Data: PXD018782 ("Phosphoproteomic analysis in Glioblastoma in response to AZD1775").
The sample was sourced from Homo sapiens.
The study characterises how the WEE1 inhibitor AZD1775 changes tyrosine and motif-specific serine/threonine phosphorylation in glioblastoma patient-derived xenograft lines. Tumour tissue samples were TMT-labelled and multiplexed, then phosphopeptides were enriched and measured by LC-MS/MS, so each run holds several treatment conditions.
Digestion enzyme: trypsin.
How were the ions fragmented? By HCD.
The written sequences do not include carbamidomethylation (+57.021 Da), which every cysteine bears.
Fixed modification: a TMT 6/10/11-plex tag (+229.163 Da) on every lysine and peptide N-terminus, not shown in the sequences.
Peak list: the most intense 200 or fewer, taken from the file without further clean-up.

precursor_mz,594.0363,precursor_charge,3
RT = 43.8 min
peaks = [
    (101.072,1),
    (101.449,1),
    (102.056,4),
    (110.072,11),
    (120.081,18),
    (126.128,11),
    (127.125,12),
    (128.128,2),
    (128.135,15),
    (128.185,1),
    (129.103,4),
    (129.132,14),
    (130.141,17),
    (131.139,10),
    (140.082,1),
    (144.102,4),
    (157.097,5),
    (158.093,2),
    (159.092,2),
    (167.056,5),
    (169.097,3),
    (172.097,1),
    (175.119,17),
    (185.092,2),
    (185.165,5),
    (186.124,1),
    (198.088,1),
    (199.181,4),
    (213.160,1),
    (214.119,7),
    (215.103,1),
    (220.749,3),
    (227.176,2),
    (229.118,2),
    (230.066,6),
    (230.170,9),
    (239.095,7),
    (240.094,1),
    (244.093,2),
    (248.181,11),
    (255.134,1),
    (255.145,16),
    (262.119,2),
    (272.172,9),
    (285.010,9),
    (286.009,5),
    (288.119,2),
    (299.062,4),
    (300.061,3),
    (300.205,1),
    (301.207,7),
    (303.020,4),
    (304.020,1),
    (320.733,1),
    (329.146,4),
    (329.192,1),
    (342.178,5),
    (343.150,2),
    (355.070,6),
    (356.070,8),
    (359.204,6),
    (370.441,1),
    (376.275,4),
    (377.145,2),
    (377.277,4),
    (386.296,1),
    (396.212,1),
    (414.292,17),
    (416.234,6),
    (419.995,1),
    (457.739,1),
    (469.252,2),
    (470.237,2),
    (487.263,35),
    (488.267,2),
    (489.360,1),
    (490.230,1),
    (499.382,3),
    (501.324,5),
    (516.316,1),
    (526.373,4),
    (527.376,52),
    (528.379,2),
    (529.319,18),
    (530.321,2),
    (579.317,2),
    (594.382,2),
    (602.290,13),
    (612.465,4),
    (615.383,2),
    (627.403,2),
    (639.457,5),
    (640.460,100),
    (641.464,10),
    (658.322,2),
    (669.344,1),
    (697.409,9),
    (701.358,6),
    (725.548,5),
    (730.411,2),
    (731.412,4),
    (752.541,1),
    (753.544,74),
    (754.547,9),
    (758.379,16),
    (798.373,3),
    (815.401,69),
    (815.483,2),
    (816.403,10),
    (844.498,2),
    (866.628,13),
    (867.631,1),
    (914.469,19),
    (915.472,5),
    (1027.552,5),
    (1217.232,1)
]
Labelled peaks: y1 +R at 175.119 | y2 +P at 272.172 | y3 +S at 359.204 | y4 +Q at 487.263 | y5 +D at 602.290 | y6 +V at 701.358 | y7 +G at 758.379 | y8 +G at 815.401 | y9 +V at 914.469 | y9++ at 457.739 | y10 +L at 1027.552 | b1 +A at 301.207 | b2 +L at 414.292 | b3 +L at 527.376 | b4 +L at 640.460 | b5 +L at 753.544 | b6 +L at 866.628 | y1-NH3 at 158.093 | y2-NH3 at 255.145 | y3-NH3 at 342.178 | y4-H2O at 469.252 | y4-NH3 at 470.237 | y8-NH3 at 798.373 | a2 at 386.296 | a3 at 499.382 | a4 at 612.465 | a5 at 725.548 | int. VG-CO at 129.103 | int. VG at 157.097 | int. SP at 185.092 | int. LV-CO at 185.165 | int. LL-CO at 199.181 | int. LV at 213.160 | int. VGG at 214.119 | int. VD at 215.103 | int. LL at 227.176 | int. DQ at 244.093 | int. GGVD at 329.146 | imm. Q at 101.072 | intact tag at 230.170 | reporter at 126.128 | reporter at 127.125 | reporter at 128.128 | reporter at 128.135 | reporter at 129.132 | reporter at 130.141 | reporter at 131.139 | y4 iso1 at 488.267 | b3 iso1 at 528.379 | b4 iso1 at 641.464 | b5 iso1 at 754.547 | y8 iso1 at 816.403 | b6 iso1 at 867.631 | y9 iso1 at 915.472
Assignment: ALLLLLVGGVDQSPR [0.99]
Chemical formula: C78[13C]4H143N20[15N]O22
Precursor mass error: +2.8 ppm
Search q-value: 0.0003
Organism: Homo sapiens